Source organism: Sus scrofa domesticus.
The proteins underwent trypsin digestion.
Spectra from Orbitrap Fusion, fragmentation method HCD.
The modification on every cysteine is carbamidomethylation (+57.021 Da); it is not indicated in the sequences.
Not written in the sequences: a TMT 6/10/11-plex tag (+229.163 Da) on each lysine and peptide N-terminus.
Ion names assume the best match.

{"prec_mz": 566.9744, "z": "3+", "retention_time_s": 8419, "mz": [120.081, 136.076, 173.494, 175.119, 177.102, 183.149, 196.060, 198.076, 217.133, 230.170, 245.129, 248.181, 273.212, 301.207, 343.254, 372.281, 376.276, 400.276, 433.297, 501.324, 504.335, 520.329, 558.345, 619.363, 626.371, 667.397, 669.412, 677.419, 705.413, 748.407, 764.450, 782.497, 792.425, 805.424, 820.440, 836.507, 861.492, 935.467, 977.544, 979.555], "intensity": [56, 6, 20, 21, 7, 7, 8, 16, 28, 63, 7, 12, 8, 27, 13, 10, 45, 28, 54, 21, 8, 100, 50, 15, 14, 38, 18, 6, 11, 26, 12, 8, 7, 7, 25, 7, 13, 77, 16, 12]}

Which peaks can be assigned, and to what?
376.28 is y1 +K, 433.30 is y2 +G, 520.33 is y3 +S, 667.40 is y4 +F, 764.45 is y5 +P, 301.21 is b1 +A, 400.28 is b2 +V, 501.32 is b3 +T, 558.35 is b4 +G, 705.41 is b5 +F, 820.44 is b6 +D, 935.47 is b7 +D, 273.21 is a1, 372.28 is a2, 677.42 is a5, 217.13 is internal PF-CO, 245.13 is internal PF, 120.08 is immonium F, 230.17 is cleaved tag

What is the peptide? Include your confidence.
AVTGFDDPFSGK
Probability: 99%
Alternatives: -
Probably mixed in: LFEELVR (2+, m/z 567.84): 175.12 is y1, 619.36 is b3, 748.41 is b4, 792.43 is y6, 861.49 is b5